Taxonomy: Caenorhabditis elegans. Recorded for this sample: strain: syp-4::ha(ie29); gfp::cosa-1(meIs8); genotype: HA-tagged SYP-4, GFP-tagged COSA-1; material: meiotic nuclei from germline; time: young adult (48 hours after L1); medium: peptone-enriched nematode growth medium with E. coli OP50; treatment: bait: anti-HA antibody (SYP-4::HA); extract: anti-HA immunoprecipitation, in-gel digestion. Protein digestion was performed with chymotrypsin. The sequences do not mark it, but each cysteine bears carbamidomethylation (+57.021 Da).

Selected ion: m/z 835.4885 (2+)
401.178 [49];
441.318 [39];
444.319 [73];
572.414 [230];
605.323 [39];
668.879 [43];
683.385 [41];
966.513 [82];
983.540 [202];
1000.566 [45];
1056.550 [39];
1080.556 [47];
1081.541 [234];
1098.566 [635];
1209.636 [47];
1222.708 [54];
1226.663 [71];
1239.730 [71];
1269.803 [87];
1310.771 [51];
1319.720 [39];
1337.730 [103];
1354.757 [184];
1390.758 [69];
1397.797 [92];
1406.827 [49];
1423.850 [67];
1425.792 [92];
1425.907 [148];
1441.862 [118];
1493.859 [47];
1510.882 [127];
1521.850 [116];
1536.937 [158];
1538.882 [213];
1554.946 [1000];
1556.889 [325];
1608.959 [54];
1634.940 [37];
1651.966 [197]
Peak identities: 444.319 [y4], 572.414 [y5], 1269.803 [y11], 1425.907 [y12], 1554.946 [y13], 401.178 [b3], 983.540 [b8], 1098.566 [b9], 1226.663 [b10], 1354.757 [b11], 1425.792 [b12], 1538.882 [b13], 1536.937 [y13-H2O], 966.513 [b8-NH3], 1080.556 [b9-H2O], 1081.541 [b9-NH3], 1209.636 [b10-NH3], 605.323 [b10-NH3^2], 1337.730 [b11-NH3], 668.879 [b11-H2O^2], 1521.850 [b13-NH3], 1397.797 [a12], 1510.882 [a13], 441.318 [int(KKAL)]
Best candidate: DERKQRVADKKALL
Match confidence: confident, 99%
Elemental formula: C71H128N24O22
Calculated mass: 1668.9635 Da
Mass error: -0.6 ppm
Bonds covered: 9 of 13
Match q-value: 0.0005
Taxon: Caenorhabditis elegans
Observed mass: 1668.962 Da
Order not shown by the fragments: K4-A8